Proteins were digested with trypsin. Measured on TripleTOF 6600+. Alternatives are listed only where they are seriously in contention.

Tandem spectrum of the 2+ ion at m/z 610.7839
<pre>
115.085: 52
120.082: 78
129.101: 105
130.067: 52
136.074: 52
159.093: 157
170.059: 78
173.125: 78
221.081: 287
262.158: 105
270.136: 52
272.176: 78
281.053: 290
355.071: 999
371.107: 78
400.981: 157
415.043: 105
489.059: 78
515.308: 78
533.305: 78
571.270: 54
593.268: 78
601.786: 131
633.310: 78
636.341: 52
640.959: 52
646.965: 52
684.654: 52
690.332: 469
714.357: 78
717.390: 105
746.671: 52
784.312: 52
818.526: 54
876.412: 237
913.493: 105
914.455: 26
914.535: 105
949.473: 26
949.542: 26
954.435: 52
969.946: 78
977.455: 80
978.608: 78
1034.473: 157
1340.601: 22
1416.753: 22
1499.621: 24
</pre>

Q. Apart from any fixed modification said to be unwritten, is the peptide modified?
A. The answer is no.

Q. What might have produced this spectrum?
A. WGTWGGWQSR (high, 99%)

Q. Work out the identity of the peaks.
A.
159.09: immonium W
601.79: precursor-H2O++
633.31: y5+
690.33: y6+
876.41: y7+
977.46: y8+
1034.47: y9+